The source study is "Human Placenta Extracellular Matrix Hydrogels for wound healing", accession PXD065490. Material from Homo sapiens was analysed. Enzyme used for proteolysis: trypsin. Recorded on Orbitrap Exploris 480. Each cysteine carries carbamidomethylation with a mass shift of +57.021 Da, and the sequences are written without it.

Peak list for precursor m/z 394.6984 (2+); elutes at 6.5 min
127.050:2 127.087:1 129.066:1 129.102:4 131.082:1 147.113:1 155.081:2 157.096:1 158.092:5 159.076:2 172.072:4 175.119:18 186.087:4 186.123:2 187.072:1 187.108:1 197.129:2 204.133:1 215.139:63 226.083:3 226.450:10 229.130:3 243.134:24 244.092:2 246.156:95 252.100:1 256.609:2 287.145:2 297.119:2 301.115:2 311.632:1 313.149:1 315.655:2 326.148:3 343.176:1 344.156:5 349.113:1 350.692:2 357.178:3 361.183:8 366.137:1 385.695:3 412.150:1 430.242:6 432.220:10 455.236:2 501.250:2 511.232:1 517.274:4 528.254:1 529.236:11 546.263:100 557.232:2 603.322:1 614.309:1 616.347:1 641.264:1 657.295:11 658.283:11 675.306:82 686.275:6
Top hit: IENADAR
ID confidence: 99%
Chemical formula: C31H53N11O13; Calculated mass: 787.3824 Da; Share of listed intensity explained: 85%; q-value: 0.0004; From protein: Laminin subunit alpha-2 (LAMA2, P24043); Position in protein: 2002-2008; Residues whose order the peaks leave open: none
Peak annotations:
158.09,y1-NH3
159.08,internal AD-CO
175.12,y1
186.09,internal NA
187.07,internal AD
215.14,a2
226.08,internal EN-H2O
229.13,y2-NH3
243.13,b2
244.09,internal EN
246.16,y2
301.12,internal NAD
343.18,y3-H2O
344.16,y3-NH3
357.18,b3
361.18,y3
385.70,p-H2O^2
432.22,y4
528.25,y5-H2O
529.24,y5-NH3
546.26,y5
657.30,y6-H2O
658.28,y6-NH3
675.31,y6